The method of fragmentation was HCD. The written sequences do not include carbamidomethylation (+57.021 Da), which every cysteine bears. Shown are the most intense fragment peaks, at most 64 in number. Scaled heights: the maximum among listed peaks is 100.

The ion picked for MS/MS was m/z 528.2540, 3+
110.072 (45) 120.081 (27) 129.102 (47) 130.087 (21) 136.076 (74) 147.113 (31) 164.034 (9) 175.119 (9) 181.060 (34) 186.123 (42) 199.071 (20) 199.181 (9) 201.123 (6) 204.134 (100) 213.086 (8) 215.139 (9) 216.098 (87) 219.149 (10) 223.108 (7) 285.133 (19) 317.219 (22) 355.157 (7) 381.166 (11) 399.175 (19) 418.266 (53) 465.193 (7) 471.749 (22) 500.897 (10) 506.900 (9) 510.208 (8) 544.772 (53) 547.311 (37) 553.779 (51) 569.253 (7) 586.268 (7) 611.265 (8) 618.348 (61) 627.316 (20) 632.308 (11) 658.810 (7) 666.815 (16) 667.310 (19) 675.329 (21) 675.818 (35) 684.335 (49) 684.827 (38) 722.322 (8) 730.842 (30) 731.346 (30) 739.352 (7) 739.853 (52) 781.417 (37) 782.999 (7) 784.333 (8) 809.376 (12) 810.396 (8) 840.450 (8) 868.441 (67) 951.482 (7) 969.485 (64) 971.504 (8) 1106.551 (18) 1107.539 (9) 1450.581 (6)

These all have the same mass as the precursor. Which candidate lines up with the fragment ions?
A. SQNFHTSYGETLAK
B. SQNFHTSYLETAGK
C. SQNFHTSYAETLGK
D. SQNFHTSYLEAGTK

C
Series b and y, matched ions: 10 for A, 11 for B, 14 for C and 10 for D.

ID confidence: high, 99%
What each peak is:
110.072: imm H
120.081: imm F
129.102: y1-H2O
130.087: y1-NH3
136.076: imm Y
147.113: y1
186.123: y2-H2O
199.071: b2-NH3
201.123: y4-NH3^2+
204.134: y2
215.139: int TL
216.098: b2
285.133: int FH
317.219: y3
418.266: y4
544.772: y10-H2O^2+
547.311: y5
553.779: y10^2+
618.348: y6
627.316: y11^2+
675.329: y12-H2O^2+
675.818: y12-NH3^2+
684.335: y12^2+
739.352: y13-H2O^2+
739.853: y13-NH3^2+
781.417: y7
784.333: b7-H2O
868.441: y8
951.482: y9-H2O
969.485: y9
1106.551: y10